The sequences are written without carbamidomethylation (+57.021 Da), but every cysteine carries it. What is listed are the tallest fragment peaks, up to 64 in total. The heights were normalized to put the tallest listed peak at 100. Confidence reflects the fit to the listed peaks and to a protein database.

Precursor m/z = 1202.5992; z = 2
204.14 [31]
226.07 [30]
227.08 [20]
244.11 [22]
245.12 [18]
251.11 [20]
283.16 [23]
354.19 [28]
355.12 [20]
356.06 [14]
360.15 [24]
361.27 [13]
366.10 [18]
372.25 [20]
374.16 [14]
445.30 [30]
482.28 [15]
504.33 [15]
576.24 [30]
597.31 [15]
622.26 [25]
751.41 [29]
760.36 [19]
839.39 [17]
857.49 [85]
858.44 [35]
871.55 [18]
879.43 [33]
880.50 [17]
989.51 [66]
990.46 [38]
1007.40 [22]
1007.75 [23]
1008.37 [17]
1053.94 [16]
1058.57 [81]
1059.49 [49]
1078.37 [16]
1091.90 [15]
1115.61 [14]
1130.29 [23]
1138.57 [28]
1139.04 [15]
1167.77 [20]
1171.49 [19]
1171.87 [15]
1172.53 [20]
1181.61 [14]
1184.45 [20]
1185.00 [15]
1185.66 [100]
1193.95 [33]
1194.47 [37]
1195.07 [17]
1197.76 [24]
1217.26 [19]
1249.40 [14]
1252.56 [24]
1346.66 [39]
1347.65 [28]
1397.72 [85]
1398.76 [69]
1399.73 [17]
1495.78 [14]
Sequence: HLDQQEKQPELPEQQMGQLK
Confidence in the match: firm, 99%
Modified residues: none | Formula: C102H166N30O35S | Monoisotopic mass: 2403.1853 Da | Precursor mass error: -0.6 ppm | Bond coverage: 10 of 19 | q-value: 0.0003 | Protein match: Involucrin (IVL, P07476) | Protein's organism: Homo sapiens | Order not fixed by the main ion series: H1-L2, P9-E10, P12-Q15, G17-K20
Fragment annotation:
251.11  b2
366.10  b3
445.30  y4
576.24  y5
622.26  b5
751.41  b6
879.43  b7
880.50  b7 iso1
989.51  b8-18
990.46  b8-18 iso1
1007.40  b8
1058.57  y9
1059.49  y9 iso1
1171.49  y10
1193.95  parent-18^2+
1194.47  parent-17^2+
1346.66  b11
1347.65  b11 iso1
1397.72  y12
1398.76  y12 iso1

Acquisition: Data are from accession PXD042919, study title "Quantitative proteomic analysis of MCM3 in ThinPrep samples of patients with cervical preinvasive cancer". The sample under study is from Homo sapiens. Pilot clinical proteomics study testing whether proteins measured in residual ThinPrep cervical cytology samples (notably MCM3 and EVPL) can discriminate women with no lesion (NILM), ASC-US and low-grade lesion or worse (≥LSIL). These runs are the label-free DDA shotgun analyses of individual patient ThinPrep samples, measured in monthly batches on two Orbitrap instruments; targeted PRM was used for quantification. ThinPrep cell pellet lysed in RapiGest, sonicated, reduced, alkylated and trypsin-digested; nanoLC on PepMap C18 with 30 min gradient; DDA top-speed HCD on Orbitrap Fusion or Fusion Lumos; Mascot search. Proteolysis was carried out with trypsin. The fragment scans are low resolution (about ±0.5 m/z).